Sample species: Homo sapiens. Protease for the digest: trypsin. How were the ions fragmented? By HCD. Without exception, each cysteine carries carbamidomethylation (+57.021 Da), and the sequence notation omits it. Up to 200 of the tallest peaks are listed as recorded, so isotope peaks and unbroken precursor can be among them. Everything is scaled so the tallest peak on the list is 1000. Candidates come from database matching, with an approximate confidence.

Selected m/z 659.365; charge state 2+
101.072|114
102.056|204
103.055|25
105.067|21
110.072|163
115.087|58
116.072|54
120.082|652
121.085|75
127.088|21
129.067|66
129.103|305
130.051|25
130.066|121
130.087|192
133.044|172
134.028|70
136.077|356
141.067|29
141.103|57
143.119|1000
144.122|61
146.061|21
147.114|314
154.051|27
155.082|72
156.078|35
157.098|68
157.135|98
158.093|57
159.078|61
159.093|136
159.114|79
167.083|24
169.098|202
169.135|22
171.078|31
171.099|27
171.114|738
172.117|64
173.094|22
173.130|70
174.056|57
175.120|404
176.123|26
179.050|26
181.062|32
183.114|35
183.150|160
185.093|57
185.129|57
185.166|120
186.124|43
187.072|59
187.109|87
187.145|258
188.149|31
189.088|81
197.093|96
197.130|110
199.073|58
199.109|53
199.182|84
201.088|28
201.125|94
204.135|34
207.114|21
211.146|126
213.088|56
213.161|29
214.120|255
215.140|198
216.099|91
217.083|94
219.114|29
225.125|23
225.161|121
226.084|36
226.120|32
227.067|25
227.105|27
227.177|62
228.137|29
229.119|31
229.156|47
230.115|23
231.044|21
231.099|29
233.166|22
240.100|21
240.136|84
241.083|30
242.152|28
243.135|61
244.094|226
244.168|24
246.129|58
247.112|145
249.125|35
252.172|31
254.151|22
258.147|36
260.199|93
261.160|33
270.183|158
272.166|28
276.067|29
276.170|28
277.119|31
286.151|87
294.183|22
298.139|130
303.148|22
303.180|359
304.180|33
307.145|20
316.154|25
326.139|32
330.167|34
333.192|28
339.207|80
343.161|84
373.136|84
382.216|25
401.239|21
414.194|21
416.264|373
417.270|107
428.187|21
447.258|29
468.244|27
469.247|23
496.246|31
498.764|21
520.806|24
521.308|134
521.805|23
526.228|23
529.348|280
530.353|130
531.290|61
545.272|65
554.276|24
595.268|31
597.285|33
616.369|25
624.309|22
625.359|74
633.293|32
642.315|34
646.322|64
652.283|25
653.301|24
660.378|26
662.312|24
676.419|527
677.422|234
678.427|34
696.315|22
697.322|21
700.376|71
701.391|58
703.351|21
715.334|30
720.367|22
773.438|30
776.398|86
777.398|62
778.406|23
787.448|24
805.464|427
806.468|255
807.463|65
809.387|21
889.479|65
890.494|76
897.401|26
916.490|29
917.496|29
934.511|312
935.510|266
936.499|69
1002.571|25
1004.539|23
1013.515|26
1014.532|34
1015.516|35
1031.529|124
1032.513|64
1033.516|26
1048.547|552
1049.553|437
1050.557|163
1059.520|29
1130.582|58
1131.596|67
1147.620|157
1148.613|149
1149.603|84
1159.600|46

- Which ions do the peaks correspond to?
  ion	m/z
y1 +R	175.120
y2 +Q	303.180
y3 +L	416.264
y4 +L	529.348
y5 +F	676.419
y6 +Q[Deamidated]	805.464
y7 +E	934.511
y8 +N	1048.547
y9 +V	1147.620
b2 +GI	171.114
b3 +V	270.183
b6 +NEQ[Deamidated]	642.315
y1-NH3	158.093
y2-NH3	286.151
y7-H2O	916.490
y8-NH3	1031.529
y9-NH3	1130.582
b3-H2O	252.172
b5-NH3	496.246
b6-H2O	624.309
a2	143.119
IV-CO internal	185.166
VN-CO internal	186.124
LL-CO internal	199.182
IV internal	213.161
VN internal	214.120
NE-CO internal	216.099
NE-H2O internal	226.084
LL internal	227.177
FL-CO internal	233.166
LQ internal	242.152
NE internal	244.094
Q[Deamidated]F-CO internal	249.125
FL internal	261.160
Q[Deamidated]F internal	277.119
VNE internal	343.161
NEQ[Deamidated] internal	373.136
immonium Q	101.072
immonium E	102.056
immonium F	120.082
immonium F M+1	121.085
a2 M+1	144.122
b2 M+1	172.117
y1 M+1	176.123
y2 M+1	304.180
y3 M+1	417.270
y4 M+1	530.353
y5 M+1	677.422
y5 M+2	678.427
y6 M+1	806.468
y7-H2O M+1	917.496
y7 M+1	935.510
y8 M+1	1049.553
y8 M+2	1050.557

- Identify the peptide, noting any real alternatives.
  GIVNEQ[Deamidated]FLLQR (prob. 0.99)

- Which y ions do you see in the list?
  y1, y2, y3, y4, y5, y6, y7, y8 and y9.

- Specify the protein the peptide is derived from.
  Very long-chain specific acyl-CoA dehydrogenase, mitochondrial (ACADVL, P49748), residues 557 to 567.

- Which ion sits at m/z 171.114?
  The peak at m/z 171.114 belongs to b2, i.e. the first 2 residues (GI), charge 1+.

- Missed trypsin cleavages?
  No, none.